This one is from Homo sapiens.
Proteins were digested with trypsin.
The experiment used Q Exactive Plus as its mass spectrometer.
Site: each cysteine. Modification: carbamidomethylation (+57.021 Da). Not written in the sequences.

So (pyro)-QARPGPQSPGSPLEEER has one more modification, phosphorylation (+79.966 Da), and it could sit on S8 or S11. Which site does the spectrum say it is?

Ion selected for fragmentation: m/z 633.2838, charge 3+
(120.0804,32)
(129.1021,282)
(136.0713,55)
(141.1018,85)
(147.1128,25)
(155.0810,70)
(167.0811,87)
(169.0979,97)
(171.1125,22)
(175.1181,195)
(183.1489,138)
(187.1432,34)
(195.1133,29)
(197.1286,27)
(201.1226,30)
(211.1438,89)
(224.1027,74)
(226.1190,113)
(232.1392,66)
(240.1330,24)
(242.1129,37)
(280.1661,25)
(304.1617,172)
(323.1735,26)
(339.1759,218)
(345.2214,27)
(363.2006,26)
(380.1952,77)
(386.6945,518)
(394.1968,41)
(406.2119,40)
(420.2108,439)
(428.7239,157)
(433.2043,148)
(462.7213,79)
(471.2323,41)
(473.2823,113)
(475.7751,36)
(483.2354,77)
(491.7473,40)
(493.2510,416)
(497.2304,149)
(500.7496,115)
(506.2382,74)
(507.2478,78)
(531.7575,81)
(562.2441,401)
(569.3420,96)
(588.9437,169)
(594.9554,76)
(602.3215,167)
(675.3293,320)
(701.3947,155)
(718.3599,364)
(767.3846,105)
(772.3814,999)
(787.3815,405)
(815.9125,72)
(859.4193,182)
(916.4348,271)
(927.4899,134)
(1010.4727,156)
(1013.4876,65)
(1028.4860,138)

Assigned site S8: (pyro)-QARPGPQS(ph)PGSPLEEER. The ion evidence from y9^2+ at 507.2478, y7 at 859.4193 and y8 at 916.4348 matches a modified S8 and not a modification on S11.

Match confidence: near certain
Fragment assignments:
  175.1181 y1
  304.1617 y2
  433.2043 y3
  562.2441 y4
  675.3293 y5
  772.3814 y6
  386.6945 y6^2+
  859.4193 y7
  916.4348 y8
  1013.4876 y9
  507.2478 y9^2+
  339.1759 b3
  493.2510 b5
  718.3599 b7
  787.3815 b8-H3PO4
  394.1968 b8-H3PO4^2+
  471.2323 b10-H3PO4^2+
  1028.4860 b11-H3PO4
  155.0810 a2
  183.1489 int(PL-CO)
  211.1438 int(PL)
  224.1027 int(PGS-H2O)
  226.1190 int(PQ)
  242.1129 int(PGS)
  380.1952 int(PGPQ)